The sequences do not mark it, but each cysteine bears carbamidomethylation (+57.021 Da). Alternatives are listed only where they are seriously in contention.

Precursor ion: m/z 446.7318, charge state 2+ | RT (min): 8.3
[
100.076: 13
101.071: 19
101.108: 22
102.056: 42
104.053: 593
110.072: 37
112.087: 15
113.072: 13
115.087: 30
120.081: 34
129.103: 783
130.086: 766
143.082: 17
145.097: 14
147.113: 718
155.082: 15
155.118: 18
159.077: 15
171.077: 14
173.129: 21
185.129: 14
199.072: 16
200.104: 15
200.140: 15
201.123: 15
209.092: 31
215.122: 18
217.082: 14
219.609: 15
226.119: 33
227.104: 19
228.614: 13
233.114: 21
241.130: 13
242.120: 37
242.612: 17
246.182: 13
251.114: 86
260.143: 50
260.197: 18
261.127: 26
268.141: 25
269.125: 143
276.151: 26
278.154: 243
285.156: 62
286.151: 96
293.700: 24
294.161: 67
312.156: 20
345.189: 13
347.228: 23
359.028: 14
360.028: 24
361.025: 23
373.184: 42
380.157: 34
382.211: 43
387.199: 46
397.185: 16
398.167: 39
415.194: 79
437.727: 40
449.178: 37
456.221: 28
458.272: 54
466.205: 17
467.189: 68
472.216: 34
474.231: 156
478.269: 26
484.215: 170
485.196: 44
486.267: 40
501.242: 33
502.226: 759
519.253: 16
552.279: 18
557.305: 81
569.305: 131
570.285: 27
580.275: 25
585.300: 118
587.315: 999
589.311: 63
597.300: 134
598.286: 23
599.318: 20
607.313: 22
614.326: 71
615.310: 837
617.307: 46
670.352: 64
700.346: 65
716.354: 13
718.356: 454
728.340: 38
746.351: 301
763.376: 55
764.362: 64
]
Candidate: ERESIMK (confidence 99%)
Mods: none; Elemental formula: C36H65N11O13S; Theoretical neutral mass: 891.4484 Da; Precursor mass error: +0.7 ppm; Matched intensity: 79%; Bond coverage: 6 of 6; Observed mass: 891.449 Da; Residues the ladder does not order: none
Annotation: 147.113 -> y1, 278.154 -> y2, 478.269 -> y4, 607.313 -> y5, 382.211 -> y6^2+, 286.151 -> b2, 415.194 -> b3, 502.226 -> b4, 615.310 -> b5, 746.351 -> b6, 129.103 -> y1-H2O, 130.086 -> y1-NH3, 260.143 -> y2-H2O, 261.127 -> y2-NH3, 268.141 -> b2-H2O, 269.125 -> b2-NH3, 397.185 -> b3-H2O, 398.167 -> b3-NH3, 484.215 -> b4-H2O, 485.196 -> b4-NH3, 242.612 -> b4-H2O^2+, 597.300 -> b5-H2O, 598.286 -> b5-NH3, 728.340 -> b6-H2O, 102.056 -> a1, 387.199 -> a3, 474.231 -> a4, 587.315 -> a5, 718.356 -> a6, 437.727 -> precursor-H2O^2+, 173.129 -> int(SI-CO), 199.072 -> int(ES-H2O), 201.123 -> int(SI), 217.082 -> int(ES), 373.184 -> int(RES), 486.267 -> int(RESI), 101.108 -> imm K, 104.053 -> imm M, 112.087 -> imm R-NH3

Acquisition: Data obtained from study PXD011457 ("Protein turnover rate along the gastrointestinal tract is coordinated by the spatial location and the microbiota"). The sample analysed here came from Mus musculus. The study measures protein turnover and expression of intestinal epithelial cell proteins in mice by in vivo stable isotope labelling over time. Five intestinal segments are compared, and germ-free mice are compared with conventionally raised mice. Sample conditions: fraction: SAX fraction pH 11. Peptides were produced with trypsin as the protease. Fragmentation technique: HCD.